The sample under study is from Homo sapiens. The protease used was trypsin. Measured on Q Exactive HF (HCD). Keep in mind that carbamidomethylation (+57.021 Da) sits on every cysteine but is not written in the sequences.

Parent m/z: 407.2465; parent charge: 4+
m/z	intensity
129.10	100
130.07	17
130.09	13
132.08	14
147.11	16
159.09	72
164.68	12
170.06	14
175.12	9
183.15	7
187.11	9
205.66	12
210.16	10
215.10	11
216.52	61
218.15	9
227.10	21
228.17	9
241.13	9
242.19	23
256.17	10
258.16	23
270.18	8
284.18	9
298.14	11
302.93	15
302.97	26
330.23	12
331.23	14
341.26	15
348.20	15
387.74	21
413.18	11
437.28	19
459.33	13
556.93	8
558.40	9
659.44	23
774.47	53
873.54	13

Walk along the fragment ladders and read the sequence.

The precursor has m/z 407.2465 and charge 4+, which gives a neutral mass of 1624.957 Da.

y ladder, read from the C-terminal end, beginning with water plus a proton (19.018):
y1 147.11: +128.09 = K
y2 218.15: +71.04 = A
y3 331.23: +113.08 = L/I
y4 459.33: +128.10 = K
y5 558.40: +99.07 = V
y6 659.44: +101.04 = T
y7 774.47: +115.03 = D
y8 873.54: +99.07 = V
What is left from the last y ion to MH+: 752.42 = a gap that this step does not resolve

b ions read from the N-terminal end; the starting point is a proton (1.007):
b2 242.19: +241.18 = a mass that would fit K + L/I
b3 341.26: +99.07 = V

Joining the ladders at b 341.26 and y 873.54: 412.17 = a gap that this step does not resolve

Result: (241.18 Da)V(412.17 Da)VDTVKLAK, incomplete where a mass is shown. Each L may be isoleucine.

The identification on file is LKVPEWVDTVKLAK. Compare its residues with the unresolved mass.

Gap 241.18 -> LK (241.179)
Gap 412.17 -> PEW (412.175)
Its calculated mass is 1624.955 Da, and the precursor gives 1624.957.

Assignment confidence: very high
Fragment matches: 129.10 (y1-H2O); 130.09 (y1-NH3); 147.11 (y1); 159.09 (W immonium); 187.11 (internal VD-CO); 215.10 (internal VD); 218.15 (y2); 227.10 (internal PE); 228.17 (internal KV); 242.19 (b2); 284.18 (b5 2+); 330.23 (y6 2+); 331.23 (y3); 341.26 (b3); 387.74 (y7 2+); 413.18 (internal PEW); 437.28 (y8 2+); 459.33 (y4); 558.40 (y5); 659.44 (y6); 774.47 (y7); 873.54 (y8)